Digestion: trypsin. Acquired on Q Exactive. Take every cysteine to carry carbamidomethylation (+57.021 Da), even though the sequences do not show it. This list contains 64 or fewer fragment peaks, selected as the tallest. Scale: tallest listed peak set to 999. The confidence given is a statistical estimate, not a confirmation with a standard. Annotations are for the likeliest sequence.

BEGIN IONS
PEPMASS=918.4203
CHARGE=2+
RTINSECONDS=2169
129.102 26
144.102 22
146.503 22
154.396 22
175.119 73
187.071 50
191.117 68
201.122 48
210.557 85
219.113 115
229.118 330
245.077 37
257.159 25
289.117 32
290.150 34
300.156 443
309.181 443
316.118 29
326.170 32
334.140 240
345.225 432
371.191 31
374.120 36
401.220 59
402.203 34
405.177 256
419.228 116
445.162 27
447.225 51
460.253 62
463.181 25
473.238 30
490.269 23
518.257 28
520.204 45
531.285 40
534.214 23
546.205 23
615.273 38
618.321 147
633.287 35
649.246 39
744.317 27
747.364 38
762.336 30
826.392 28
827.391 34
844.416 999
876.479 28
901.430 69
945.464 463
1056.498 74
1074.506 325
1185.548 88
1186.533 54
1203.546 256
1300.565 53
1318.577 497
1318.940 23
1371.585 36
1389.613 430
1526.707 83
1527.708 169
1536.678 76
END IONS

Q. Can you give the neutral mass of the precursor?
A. The calculation (m/z − 1.00728) × 2 returns 1834.826 Da.

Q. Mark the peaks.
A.
* 175.12 = y1 +R
* 345.23 = y3 +GI
* 460.25 = y4 +D
* 531.29 = y5 +A
* 618.32 = y6 +S
* 747.36 = y7 +E
* 844.42 = y8 +P
* 945.46 = y9 +T
* 473.24 = y9 2+
* 1074.51 = y10 +E
* 1203.55 = y11 +E
* 1318.58 = y12 +D
* 1389.61 = y13 +A
* 1536.68 = y14 +F
* 229.12 = b2 +ID
* 300.16 = b3 +A
* 447.23 = b4 +F
* 518.26 = b5 +A
* 633.29 = b6 +D
* 762.34 = b7 +E
* 827.39 = y8-NH3
* 1056.50 = y10-H2O
* 1185.55 = y11-H2O
* 1186.53 = y11-NH3
* 1300.57 = y12-H2O
* 615.27 = b6-H2O
* 744.32 = b7-H2O
* 201.12 = a2
* 419.23 = a4
* 490.27 = a5
* 187.07 = internal DA
* 191.12 = internal AF-CO
* 219.11 = internal AF
* 245.08 = internal DE
* 290.15 = internal AFA
* 334.14 = internal DAF
* 374.12 = internal DEE
* 405.18 = internal DAFA
* 463.18 = internal FADE

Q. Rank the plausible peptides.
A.
1) IDAFADEETPESADGIR - 99%

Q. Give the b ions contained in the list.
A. b2, b3, b4, b5, b6 and b7.

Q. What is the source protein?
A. Nucleolar protein 56 (TGGT1_247470, A0A125YGZ6), residues 402 to 418.

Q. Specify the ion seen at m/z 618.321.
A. The ion y6 gives the peak at m/z 618.321; it corresponds to the last 6 residues (SADGIR), charge 1+.

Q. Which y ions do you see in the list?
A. y1, y3, y4, y5, y6, y7, y8, y9, y10, y11, y12, y13 and y14.